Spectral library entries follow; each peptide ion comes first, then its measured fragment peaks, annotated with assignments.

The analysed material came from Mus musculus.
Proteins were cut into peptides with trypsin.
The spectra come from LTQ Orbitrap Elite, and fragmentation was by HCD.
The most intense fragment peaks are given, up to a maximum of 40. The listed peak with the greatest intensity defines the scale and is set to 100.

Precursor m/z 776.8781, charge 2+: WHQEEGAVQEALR
    (129.102, 7)
    (141.102, 8)
    (147.113, 5)
    (159.091, 18) <immonium W>
    (166.061, 11)
    (175.119, 23) <y1>
    (178.287, 17)
    (195.088, 9)
    (224.118, 23)
    (246.182, 4)
    (266.124, 11) <internal-HQ>
    (272.175, 7)
    (279.124, 5)
    (296.151, 13) <a2>
    (300.171, 6)
    (307.119, 25)
    (324.146, 100) <b2>
    (359.241, 9) <y3>
    (435.176, 4) <b3-NH3>
    (452.205, 18) <b3>
    (457.251, 5)
    (563.329, 10)
    (581.241, 4)
    (616.341, 9) <y5>
    (626.796, 5)
    (666.324, 16)
    (683.841, 40) <y12++>
    (710.294, 5) <b5>
    (715.417, 8) <y6>
    (759.365, 9)
    (759.860, 9)
    (767.905, 6)
    (768.373, 47) <parent-NH3++>
    (786.447, 5) <y7>
    (843.471, 28) <y8>
    (972.514, 25) <y9>
    (1101.558, 49) <y10>
    (1211.609, 15) <y11-H2O>
    (1212.595, 25) <y11-NH3>
    (1229.617, 84) <y11>
Reliability: 0.99

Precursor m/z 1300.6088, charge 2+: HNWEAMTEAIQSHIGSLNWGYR
    (129.102, 19)
    (144.509, 20)
    (178.275, 47)
    (178.295, 93)
    (216.098, 50) <internal-QS>
    (244.165, 52)
    (252.109, 49) <b2>
    (329.183, 28) <internal-IQS>
    (567.232, 40) <b4>
    (638.275, 35) <b5>
    (676.295, 19)
    (704.342, 48)
    (769.314, 22) <b6>
    (789.371, 23)
    (790.387, 23)
    (804.411, 22)
    (913.527, 24)
    (952.465, 76) <y8>
    (994.490, 20)
    (1065.535, 37) <y9>
    (1070.448, 28) <b9>
    (1175.057, 21) <y20++>
    (1178.553, 21)
    (1183.519, 33) <b10>
    (1203.599, 20)
    (1232.081, 22) <y21++>
    (1289.633, 46) <y11>
    (1291.609, 100) <parent-H2O++>
    (1361.661, 21)
    (1362.684, 25)
    (1417.683, 54) <y12>
    (1530.770, 27) <y13>
    (1581.754, 25)
    (1582.738, 27)
    (1601.808, 28) <y14>
    (1696.789, 56)
    (1697.776, 73)
    (1809.900, 22)
    (1810.854, 35)
    (1831.900, 31) <y16>
Reliability: 0.99

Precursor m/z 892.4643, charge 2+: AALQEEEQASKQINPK
    (129.102, 42) <y1-H2O>
    (175.119, 27)
    (178.273, 19)
    (178.293, 66)
    (242.150, 17)
    (244.166, 53) <y2>
    (256.166, 15) <b3>
    (272.125, 13)
    (284.126, 15)
    (304.162, 61)
    (355.163, 28)
    (357.216, 17)
    (358.209, 19) <y3>
    (470.186, 12)
    (605.272, 30)
    (608.786, 13)
    (714.827, 89)
    (772.338, 27)
    (783.370, 13)
    (791.396, 14)
    (814.486, 20) <y7>
    (821.430, 18) <y14++>
    (835.413, 15)
    (836.394, 15)
    (883.450, 15) <parent-H2O++>
    (883.940, 15) <parent-NH3++>
    (885.523, 18) <y8>
    (895.353, 14)
    (946.394, 100)
    (1066.538, 15)
    (1074.489, 28)
    (1081.442, 16)
    (1142.629, 17) <y10>
    (1145.525, 17)
    (1152.479, 15)
    (1216.553, 22)
    (1271.655, 15) <y11>
    (1400.703, 20) <y12>
    (1428.648, 31)
    (1481.689, 13)
Reliability: 0.99